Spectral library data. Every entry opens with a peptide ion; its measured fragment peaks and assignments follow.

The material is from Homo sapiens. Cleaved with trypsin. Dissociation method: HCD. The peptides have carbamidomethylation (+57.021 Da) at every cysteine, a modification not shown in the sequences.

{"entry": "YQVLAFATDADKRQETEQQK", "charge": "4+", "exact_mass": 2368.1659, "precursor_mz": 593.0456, "masses": [1175.604, 1174.617, 1046.514, 989.991, 933.449, 924.948, 924.440, 897.934, 888.931, 873.421, 834.392, 824.397, 816.379, 815.388, 807.387, 788.880, 772.391, 750.373, 738.358, 730.361, 680.842, 672.335, 633.324, 623.303, 599.291, 598.960, 587.812, 579.294, 549.938, 526.255, 523.763, 477.239, 403.230, 395.227, 391.197, 386.202, 385.218, 355.069, 324.191, 292.128, 285.009, 284.196, 275.101, 258.144, 258.075, 257.160, 240.133, 228.133, 219.112, 217.082, 213.159, 191.117, 185.164, 185.128, 181.097, 181.061, 157.133, 147.113, 147.044, 136.075, 130.086, 129.102, 120.081, 119.049], "heights": [443, 656, 389, 620, 2742, 989, 469, 2240, 634, 439, 611, 2771, 895, 855, 371, 2607, 437, 374, 1270, 442, 1659, 407, 614, 541, 908, 406, 4011, 376, 620, 429, 562, 503, 457, 899, 966, 573, 408, 3015, 956, 4465, 961, 715, 1691, 652, 590, 422, 369, 381, 1219, 673, 1936, 1381, 2473, 505, 3777, 648, 622, 616, 910, 10000, 822, 1515, 3015, 807], "annotation": ["", "y9", "y8", "y17^2+", "y16^2+", "y16-H2O^2+ 13C", "y16-H2O^2+", "y15^2+", "y15-H2O^2+", "", "", "y14^2+", "", "y14-H2O^2+", "", "y13^2+", "", "", "y12^2+", "", "y11^2+", "y11-NH3^2+", "y5", "", "", "y15^3+", "y9^2+", "y9-NH3^2+", "y14^3+", "y13^3+", "y8^2+", "", "y3", "", "b3", "y3-NH3", "y3-H2O", "", "", "b2", "", "int(VLA)", "b2-NH3", "y2-NH3", "", "y2-H2O", "", "int(QV)", "int(AF)", "int(TD)", "int(VL)", "int(AF-CO)", "int(VL-CO)", "int(LA)", "", "", "int(LA-CO)", "y1", "", "imm Y", "y1-NH3", "y1-H2O", "imm F", ""]}
Match probability: 99%

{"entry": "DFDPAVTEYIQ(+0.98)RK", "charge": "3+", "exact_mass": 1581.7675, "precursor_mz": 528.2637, "masses": [1471.345, 1108.600, 1107.605, 1038.553, 1037.564, 988.164, 987.931, 938.497, 937.510, 894.450, 891.464, 837.451, 836.457, 810.401, 708.406, 698.853, 698.347, 686.069, 660.842, 620.812, 603.332, 602.841, 594.818, 554.804, 545.341, 530.273, 519.287, 469.748, 432.255, 402.557, 378.130, 369.213, 303.213, 284.124, 268.165, 266.114, 263.102, 235.108, 217.097, 213.087, 201.123, 190.086, 187.107, 185.129, 185.092, 183.113, 175.087, 173.128, 172.076, 171.112, 171.076, 169.097, 159.113, 157.134, 147.112, 143.118, 141.102, 136.076, 130.086, 130.065, 129.102, 120.081, 110.071, 102.055], "heights": [188, 980, 207, 951, 1569, 304, 240, 3787, 1228, 180, 185, 1389, 241, 294, 1204, 861, 575, 224, 731, 211, 2125, 297, 204, 557, 331, 233, 528, 525, 297, 619, 586, 179, 576, 2717, 932, 284, 1848, 10000, 760, 955, 679, 649, 188, 294, 715, 218, 985, 268, 282, 205, 177, 3108, 1300, 1814, 1107, 226, 1160, 931, 668, 850, 1793, 3982, 658, 309], "annotation": ["", "y9", "", "", "y8", "", "", "y7", "", "", "", "y6", "", "", "y5", "", "", "", "y11^2+", "", "y10^2+", "", "y10-NH3^2+", "y9^2+", "y4", "", "y8^2+", "y7^2+", "y3", "y10^3+", "b3", "int(PAVT)", "y2", "int(DPA)", "int(PAV)", "", "b2", "a2", "", "int(DP)", "int(VT)", "", "", "", "int(DP-CO)", "int(VT-H2O)", "", "int(VT-CO)", "", "int(AV)", "", "int(PA)", "", "", "y1", "int(AV-CO)", "int(PA-CO)", "imm Y", "y1-NH3", "", "y1-H2O", "imm F", "", "imm E"]}
Match probability: 99%